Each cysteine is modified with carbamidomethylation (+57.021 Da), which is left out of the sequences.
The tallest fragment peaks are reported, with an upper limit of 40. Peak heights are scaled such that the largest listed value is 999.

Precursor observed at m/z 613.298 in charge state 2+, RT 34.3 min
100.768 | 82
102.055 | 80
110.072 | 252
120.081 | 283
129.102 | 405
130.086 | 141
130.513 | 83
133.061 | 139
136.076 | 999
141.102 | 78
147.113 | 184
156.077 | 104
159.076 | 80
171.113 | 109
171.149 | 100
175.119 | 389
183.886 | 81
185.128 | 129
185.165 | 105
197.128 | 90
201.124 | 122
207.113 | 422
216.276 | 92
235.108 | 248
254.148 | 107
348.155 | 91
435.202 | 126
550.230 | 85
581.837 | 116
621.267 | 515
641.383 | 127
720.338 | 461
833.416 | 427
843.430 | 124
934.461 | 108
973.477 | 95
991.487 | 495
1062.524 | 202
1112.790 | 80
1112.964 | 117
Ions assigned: 175.119 y1, 435.202 y3, 550.230 y4, 621.267 y5, 720.338 y6, 833.416 y7, 934.461 y8, 991.487 y9, 1062.524 y10, 235.108 b2, 973.477 y9-H2O, 207.113 a2, 159.076 int GT, 171.113 int VA, 102.055 immonium E, 136.076 immonium Y
Proposed peptide: YAGTLVADEMR [99%]
Mods: none; Chemical formula: C52H84N14O18S; Theoretical neutral mass: 1224.5809 Da; Backbone bonds with an ion: 9 of 10; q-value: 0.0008; Protein match: Phosphoglycerate kinase (pgk, P9WID1); Location: 177-187; Precursor neutral mass: 1224.581 Da; Cleavage: one end was not made by the enzyme; Stretches of unproven order: E9-M10

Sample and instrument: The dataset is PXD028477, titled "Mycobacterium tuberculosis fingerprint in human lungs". The study's record names Homo sapiens and Mycobacterium tuberculosis H37Rv. Sample conditions: material: exhaled breath condensate; extract: total protein, trypsin digest. enzyme=trypsin. The peptides were measured on Q Exactive HF-X.